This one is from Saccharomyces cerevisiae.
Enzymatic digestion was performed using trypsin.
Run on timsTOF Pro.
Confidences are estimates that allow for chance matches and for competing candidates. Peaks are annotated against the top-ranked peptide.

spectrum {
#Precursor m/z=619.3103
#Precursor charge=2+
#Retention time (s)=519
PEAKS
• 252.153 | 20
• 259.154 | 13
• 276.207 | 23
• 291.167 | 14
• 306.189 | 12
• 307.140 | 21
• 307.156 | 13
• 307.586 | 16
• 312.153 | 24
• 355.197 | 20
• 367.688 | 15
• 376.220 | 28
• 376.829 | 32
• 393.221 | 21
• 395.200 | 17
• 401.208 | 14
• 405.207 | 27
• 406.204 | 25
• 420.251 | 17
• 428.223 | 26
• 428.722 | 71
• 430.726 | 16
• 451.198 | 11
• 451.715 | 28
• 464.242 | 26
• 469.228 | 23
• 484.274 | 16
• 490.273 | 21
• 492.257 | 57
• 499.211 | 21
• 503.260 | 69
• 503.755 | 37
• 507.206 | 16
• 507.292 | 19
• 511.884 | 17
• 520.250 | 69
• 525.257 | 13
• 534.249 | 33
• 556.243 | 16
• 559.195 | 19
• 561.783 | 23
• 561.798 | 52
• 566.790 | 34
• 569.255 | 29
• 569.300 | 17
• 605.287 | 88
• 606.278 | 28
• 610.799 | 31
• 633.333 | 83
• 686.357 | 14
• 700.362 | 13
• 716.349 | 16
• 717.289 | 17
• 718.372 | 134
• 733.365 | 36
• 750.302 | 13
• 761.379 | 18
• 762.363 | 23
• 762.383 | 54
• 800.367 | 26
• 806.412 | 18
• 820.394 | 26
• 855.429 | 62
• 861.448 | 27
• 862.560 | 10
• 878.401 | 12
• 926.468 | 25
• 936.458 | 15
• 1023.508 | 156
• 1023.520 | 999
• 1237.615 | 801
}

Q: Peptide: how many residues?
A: Length: 12 residues.

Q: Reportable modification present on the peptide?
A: No, nothing to report.

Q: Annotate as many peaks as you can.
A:
291.17	y3
312.15	b3
393.22	AHLA internal
405.21	y4
428.22	y8 2+
490.27	PAHLA internal
492.26	a5
503.26	y10-H2O 2+
503.76	y10-NH3 2+
520.25	b5
534.25	y5
561.80	y11 2+
605.29	y6
610.80	p-NH3 2+
633.33	b6
686.36	b7-H2O
700.36	y7-H2O
718.37	y7
855.43	y8
926.47	y9
1023.52	y10
1237.62	p

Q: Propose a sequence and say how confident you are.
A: DVPAHLAENSGK - very high, 99%